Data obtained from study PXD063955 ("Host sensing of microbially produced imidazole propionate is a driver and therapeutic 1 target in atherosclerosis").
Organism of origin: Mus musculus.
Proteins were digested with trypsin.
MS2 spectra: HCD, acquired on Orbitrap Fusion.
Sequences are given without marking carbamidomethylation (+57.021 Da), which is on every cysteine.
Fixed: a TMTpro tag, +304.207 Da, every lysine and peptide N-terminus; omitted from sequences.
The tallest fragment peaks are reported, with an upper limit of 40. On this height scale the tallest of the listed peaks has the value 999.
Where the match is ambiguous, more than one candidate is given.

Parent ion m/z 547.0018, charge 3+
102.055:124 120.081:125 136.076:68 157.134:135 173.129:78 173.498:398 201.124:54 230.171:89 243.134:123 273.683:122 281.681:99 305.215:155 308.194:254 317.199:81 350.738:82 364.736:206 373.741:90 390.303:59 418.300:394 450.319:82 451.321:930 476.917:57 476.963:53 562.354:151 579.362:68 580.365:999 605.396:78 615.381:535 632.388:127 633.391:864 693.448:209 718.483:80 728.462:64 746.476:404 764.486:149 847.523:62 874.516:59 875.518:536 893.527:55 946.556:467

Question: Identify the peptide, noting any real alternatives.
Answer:
1) LQSLEAIEK (high, 99%)

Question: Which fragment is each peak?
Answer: y_1 (451.321) | y_2 (580.365) | y_3 (693.448) | y_4 (764.486) | y_5 (893.527) | b_1 (418.300) | b_3 (633.391) | b_4 (746.476) | b_5 (875.518) | b_6 (946.556) | y_2-18 (562.354) | y_2-18^2 (281.681) | y_4-18^2 (373.741) | b_3-18 (615.381) | b_4-18 (728.462) | a_1 (390.303) | a_3 (605.396) | a_4 (718.483) | a_5 (847.523) | internal SL-28 (173.129) | internal SL (201.124) | internal LE (243.134) | immonium E (102.055) | intact tag (305.215)

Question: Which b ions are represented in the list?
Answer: b1, b3, b4, b5 and b6.

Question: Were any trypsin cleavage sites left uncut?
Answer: None were missed.

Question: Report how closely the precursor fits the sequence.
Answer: The calculated m/z equals 547.0022; accordingly, the error equals -0.8 ppm.